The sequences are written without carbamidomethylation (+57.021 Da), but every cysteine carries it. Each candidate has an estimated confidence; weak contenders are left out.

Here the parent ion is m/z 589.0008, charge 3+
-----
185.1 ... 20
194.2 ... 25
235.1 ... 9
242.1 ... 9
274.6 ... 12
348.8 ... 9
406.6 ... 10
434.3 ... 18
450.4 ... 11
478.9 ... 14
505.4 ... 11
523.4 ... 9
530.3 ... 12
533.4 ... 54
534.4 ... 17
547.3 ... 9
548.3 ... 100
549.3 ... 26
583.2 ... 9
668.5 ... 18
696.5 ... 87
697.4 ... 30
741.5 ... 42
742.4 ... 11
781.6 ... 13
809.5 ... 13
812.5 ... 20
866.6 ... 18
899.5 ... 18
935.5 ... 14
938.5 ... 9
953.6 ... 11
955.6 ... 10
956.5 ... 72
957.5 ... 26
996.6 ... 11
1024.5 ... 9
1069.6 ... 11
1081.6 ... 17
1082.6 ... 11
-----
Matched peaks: [(185.1, "y1"), (548.3, "y4"), (741.5, "y6"), (812.5, "y7"), (899.5, "y8"), (450.4, "y8++"), (956.5, "y9"), (478.9, "y9++"), (1069.6, "y10"), (533.4, "b5"), (696.5, "b6"), (348.8, "b6++"), (809.5, "b7"), (866.6, "b8"), (953.6, "b9"), (1024.5, "b10"), (1081.6, "b11"), (530.3, "y4-H2O"), (938.5, "y9-H2O"), (935.5, "b9-H2O"), (505.4, "a5"), (668.5, "a6"), (583.2, "parent-H2O+++"), (534.4, "b5 iso1"), (549.3, "y4 iso1"), (697.4, "b6 iso1"), (742.4, "y6 iso1"), (957.5, "y9 iso1"), (1082.6, "b11 iso1")]
Peptide candidates:
* R(+10.01)PAVVYIGSAGK(+8.01)PHER(+10.01) [99%]
PTMs: a heavy SILAC label on R1, a heavy SILAC label on K12 and a heavy SILAC label on R16 | Chemical formula: C59[13C]18H125N15[15N]10O21 | Backbone bonds with an ion: 9 of 15 | Organism: Homo sapiens | Observed mass: 1763.981 Da

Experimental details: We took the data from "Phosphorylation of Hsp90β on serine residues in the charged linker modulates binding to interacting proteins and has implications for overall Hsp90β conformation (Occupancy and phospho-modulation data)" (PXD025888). Species of origin: Homo sapiens. The mass spectrometer used for acquisition was Orbitrap Fusion. Fragments were measured at unit resolution, so match them within 0.5 m/z.